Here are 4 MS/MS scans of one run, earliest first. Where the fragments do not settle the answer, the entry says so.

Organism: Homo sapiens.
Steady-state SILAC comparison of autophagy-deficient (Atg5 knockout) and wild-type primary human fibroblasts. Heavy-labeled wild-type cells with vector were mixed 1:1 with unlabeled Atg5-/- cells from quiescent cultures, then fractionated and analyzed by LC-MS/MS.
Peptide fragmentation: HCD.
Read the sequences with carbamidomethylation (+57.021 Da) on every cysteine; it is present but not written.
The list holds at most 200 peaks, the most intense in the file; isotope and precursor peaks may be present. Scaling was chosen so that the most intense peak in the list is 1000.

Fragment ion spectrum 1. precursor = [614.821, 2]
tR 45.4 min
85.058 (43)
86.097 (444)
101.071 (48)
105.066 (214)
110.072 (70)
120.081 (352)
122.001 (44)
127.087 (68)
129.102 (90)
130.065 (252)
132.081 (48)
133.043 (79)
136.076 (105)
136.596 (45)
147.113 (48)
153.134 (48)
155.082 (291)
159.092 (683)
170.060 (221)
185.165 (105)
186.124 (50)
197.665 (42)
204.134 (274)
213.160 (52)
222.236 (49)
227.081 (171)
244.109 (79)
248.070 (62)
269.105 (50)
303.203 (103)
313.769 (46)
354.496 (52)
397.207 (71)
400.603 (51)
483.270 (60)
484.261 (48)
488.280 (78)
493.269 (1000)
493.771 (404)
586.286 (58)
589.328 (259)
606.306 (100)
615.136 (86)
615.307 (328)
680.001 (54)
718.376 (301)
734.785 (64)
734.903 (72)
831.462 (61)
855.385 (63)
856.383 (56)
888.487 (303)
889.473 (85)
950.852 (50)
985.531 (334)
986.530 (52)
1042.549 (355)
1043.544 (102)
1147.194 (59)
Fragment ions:
mz,ion
147.11,y_1
204.13,y_2
303.20,y_3
488.28,y_5
589.33,y_6
718.38,y_7
831.46,y_8
888.49,y_9
985.53,y_10
493.27,y_10 2+
1042.55,y_11
244.11,b_2
129.10,y_1-H2O
186.12,y_2-H2O
484.26,y_10-H2O 2+
606.31,parent-NH3 2+
127.09,internal GP-CO
155.08,internal GP
397.21,internal PGLE
86.10,immonium L/I
101.07,immonium Q
159.09,immonium W
493.77,y_10 2+ M+1
986.53,y_10 M+1
1043.54,y_11 M+1
Best match: WGPGLETGQVGK (99%)
Mods: none
Calculated monoisotopic mass: 1227.6248 Da
Cleavages seen: 10 of 11
Protein: Filamin-C (FLNC, Q14315)
Taxon: Homo sapiens
Precursor neutral mass: 1227.627 Da

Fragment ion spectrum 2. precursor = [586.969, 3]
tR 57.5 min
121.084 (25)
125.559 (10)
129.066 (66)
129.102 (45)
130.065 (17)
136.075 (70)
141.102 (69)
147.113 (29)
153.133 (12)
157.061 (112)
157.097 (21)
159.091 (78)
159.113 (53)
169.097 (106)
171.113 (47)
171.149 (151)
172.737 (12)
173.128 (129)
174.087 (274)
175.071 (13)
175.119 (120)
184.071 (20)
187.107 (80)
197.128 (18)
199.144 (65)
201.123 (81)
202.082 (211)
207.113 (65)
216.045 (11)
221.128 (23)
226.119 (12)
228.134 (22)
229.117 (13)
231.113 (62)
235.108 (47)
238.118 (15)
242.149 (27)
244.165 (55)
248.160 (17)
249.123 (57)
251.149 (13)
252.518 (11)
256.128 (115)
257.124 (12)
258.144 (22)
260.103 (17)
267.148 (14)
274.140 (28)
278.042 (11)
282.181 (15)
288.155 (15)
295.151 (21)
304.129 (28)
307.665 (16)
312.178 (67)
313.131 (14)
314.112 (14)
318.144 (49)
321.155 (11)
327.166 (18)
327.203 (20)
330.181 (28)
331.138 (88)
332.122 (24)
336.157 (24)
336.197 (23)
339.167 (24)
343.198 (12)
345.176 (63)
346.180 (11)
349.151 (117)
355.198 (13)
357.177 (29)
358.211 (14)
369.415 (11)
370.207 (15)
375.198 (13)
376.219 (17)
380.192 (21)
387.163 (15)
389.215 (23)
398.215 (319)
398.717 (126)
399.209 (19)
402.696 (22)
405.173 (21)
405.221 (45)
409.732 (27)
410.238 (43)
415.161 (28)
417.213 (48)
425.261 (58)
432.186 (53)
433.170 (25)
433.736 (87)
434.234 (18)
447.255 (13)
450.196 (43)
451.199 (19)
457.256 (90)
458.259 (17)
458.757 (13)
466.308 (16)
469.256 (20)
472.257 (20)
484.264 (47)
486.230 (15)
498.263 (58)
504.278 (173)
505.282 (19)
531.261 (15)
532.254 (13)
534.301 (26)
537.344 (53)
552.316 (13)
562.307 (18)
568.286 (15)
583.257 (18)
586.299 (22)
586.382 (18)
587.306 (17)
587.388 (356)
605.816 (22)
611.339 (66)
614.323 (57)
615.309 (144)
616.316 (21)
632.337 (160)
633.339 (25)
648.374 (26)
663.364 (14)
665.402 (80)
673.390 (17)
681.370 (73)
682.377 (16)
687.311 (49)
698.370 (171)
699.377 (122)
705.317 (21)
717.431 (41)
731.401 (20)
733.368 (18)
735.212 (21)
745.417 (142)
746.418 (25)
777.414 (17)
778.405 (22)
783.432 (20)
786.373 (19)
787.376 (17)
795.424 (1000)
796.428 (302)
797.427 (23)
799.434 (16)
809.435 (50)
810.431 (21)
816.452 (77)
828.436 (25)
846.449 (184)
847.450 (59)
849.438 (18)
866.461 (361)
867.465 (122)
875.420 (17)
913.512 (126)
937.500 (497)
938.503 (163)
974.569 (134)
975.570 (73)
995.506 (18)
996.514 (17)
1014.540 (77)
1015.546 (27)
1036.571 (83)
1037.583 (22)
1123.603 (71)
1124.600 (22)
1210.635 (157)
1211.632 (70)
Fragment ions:
mz,ion
175.12,y_1
312.18,y_2
425.26,y_3
611.34,y_4
698.37,y_5
795.42,y_6
398.22,y_6 2+
866.46,y_7
433.74,y_7 2+
937.50,y_8
469.26,y_8 2+
1036.57,y_9
1123.60,y_10
562.31,y_10 2+
1210.64,y_11
605.82,y_11 2+
202.08,b_2
349.15,b_3
450.20,b_4
295.15,y_2-NH3
777.41,y_6-H2O
778.41,y_6-NH3
389.22,y_6-H2O 2+
849.44,y_7-NH3
184.07,b_2-H2O
331.14,b_3-H2O
332.12,b_3-NH3
432.19,b_4-H2O
433.17,b_4-NH3
531.26,b_5-H2O
705.32,b_7-H2O
875.42,b_9-H2O
174.09,a_2
321.16,a_3
141.10,internal AP-CO
157.06,internal SS-H2O
159.11,internal VS-CO
169.10,internal AP
171.11,internal VA
173.13,internal TV-CO
175.07,internal SS
187.11,internal VS
201.12,internal TV
207.11,internal SF-CO
221.13,internal FT-CO
231.11,internal FT-H2O
235.11,internal SF
238.12,internal APS-H2O
242.15,internal VAA
249.12,internal FT
251.15,internal LH
256.13,internal APS
258.14,internal SVA
274.14,internal VSS
288.16,internal TVS
318.14,internal SFT-H2O
327.17,internal AAPS
336.16,internal SFT
345.18,internal SSVA
159.09,immonium W
346.18,internal SSVA M+1
398.72,y_6 2+ M+1
434.23,y_7 2+ M+1
451.20,b_4 M+1
699.38,y_5 M+1
796.43,y_6 M+1
797.43,y_6 M+2
867.47,y_7 M+1
938.50,y_8 M+1
1037.58,y_9 M+1
1124.60,y_10 M+1
1211.63,y_11 M+1
Best match: NSFTVSSVAAPSWLHR (99%)
Mods: none
Calculated monoisotopic mass: 1757.8849 Da
Cleavages seen: 14 of 15
Protein: Vigilin (HDLBP, Q00341)
Taxon: Homo sapiens
Precursor neutral mass: 1757.885 Da

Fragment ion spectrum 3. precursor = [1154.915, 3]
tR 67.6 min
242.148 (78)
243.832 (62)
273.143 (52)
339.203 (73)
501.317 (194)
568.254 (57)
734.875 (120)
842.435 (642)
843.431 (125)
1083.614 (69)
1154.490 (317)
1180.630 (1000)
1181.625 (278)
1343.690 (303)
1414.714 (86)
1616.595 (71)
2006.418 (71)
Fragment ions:
mz,ion
501.32,y_4
842.44,y_7
1180.63,y_10
1343.69,y_11
1414.71,y_12
242.15,b_2
339.20,internal PLQ
568.25,internal FCFL
843.43,y_7 M+1
1181.63,y_10 M+1
Best match: QIVKPLNPNFCFLQCTSAYPLQPEDVNLR isolated at M+1 (45%) or QIVKPLNPN(+0.98)FCFLQCTSAYPLQPEDVNLR (5%) or QIVKPLN(+0.98)PNFCFLQCTSAYPLQPEDVNLR (5%) or anything else (45%)
Precursor neutral mass: 3461.723 Da (M+1 peak)

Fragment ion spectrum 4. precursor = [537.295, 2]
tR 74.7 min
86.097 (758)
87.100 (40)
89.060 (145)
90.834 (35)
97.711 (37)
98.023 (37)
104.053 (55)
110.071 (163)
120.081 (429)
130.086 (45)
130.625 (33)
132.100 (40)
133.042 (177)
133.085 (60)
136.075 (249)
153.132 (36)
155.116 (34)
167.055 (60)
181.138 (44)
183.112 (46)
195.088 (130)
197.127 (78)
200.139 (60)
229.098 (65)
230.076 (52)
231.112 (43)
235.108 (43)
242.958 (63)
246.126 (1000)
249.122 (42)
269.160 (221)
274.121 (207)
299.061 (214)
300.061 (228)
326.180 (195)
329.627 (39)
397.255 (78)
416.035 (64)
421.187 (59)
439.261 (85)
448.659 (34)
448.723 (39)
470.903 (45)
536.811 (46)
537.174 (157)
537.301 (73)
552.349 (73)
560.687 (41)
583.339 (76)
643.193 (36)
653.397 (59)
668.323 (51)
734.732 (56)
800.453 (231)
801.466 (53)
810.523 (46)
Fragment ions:
mz,ion
132.10,y_1
269.16,y_2
326.18,y_3
439.26,y_4
552.35,y_5
653.40,y_6
800.45,y_7
274.12,b_2
421.19,b_3
133.04,a_1
246.13,a_2
195.09,internal GH
231.11,internal FT-H2O
249.12,internal FT
86.10,immonium L/I
110.07,immonium H
120.08,immonium F
87.10,immonium L/I M+1
Best match: CLFTLLGHL (99%)
Mods: only the fixed ones
Calculated monoisotopic mass: 1072.5739 Da
Cleavages seen: 7 of 8
Protein: Coatomer subunit alpha (COPA, P53621)
Taxon: Homo sapiens
Precursor neutral mass: 1072.575 Da